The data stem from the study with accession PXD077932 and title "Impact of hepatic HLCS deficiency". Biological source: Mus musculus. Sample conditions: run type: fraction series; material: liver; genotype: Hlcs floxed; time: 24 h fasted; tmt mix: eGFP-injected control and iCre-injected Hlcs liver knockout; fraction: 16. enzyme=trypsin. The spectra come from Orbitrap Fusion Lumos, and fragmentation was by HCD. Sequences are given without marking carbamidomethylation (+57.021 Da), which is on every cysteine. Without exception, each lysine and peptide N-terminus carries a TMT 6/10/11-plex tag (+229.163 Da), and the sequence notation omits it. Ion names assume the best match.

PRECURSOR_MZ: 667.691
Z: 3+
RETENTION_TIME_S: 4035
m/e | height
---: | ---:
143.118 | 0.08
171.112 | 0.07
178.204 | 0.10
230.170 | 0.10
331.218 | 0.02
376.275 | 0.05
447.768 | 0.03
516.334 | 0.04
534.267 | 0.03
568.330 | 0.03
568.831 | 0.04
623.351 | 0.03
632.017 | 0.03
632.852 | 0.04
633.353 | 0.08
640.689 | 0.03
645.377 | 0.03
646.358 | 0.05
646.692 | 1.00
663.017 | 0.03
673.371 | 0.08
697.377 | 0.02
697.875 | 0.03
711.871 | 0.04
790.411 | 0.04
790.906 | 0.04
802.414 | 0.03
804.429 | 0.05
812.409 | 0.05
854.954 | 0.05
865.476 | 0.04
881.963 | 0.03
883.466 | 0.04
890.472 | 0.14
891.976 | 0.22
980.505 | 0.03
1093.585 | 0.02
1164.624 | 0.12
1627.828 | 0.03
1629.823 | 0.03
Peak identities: 376.275 = y1 | 331.218 = b1 | 673.371 = b4 | 802.414 = b5 | 516.334 = y3-CH4SO | 645.377 = a4 | 646.358 = prec-CH4SO³⁺ | 230.170 = whole tag
Putative peptide: TLNDELEIIEGM[Oxidation]K + a sodium ion in place of a proton (+21.982 Da) (site open), 40%; alternatively other, 60%